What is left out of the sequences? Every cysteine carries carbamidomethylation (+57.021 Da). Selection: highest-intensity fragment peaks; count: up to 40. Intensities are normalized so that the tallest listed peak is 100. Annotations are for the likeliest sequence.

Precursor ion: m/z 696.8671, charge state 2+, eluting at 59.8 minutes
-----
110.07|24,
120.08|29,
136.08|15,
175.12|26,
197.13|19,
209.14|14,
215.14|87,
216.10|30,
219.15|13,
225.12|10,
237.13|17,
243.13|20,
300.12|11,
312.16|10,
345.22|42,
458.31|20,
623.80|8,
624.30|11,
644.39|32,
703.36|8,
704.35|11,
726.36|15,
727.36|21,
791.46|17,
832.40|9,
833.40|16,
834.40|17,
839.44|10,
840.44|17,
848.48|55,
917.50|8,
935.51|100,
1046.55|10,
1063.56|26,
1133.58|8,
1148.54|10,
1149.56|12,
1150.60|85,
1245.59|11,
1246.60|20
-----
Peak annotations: 175.12 (y1 +R); 345.22 (y3 +GL); 458.31 (y4 +I); 644.39 (y5 +W); 791.46 (y6 +F); 848.48 (y7 +G); 935.51 (y8 +S); 1063.56 (y9 +Q); 1150.60 (y10 +S); 243.13 (b2 +EI); 917.50 (y8-H2O); 1046.55 (y9-NH3); 1133.58 (y10-NH3); 225.12 (b2-H2O); 312.16 (b3-H2O); 215.14 (a2); 216.10 (int. SQ); 120.08 (F immonium)
Leading candidate: EISQSGFWIGLR, near certain
Chemical formula: C64H97N17O18; Theoretical neutral mass: 1391.7197 Da; Bonds covered: 9 of 11; Residues the ladder does not order: E1-I2, G10-L11

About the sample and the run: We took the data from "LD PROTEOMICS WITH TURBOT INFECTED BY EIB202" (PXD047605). Organism(s): Scophthalmus maximus. The sample: material: liver lipid droplets; time: 48 hours post-injection; treatment: PBS injection (control). Proteins were digested with trypsin. Fragmentation by HCD; spectra measured on Q Exactive HF.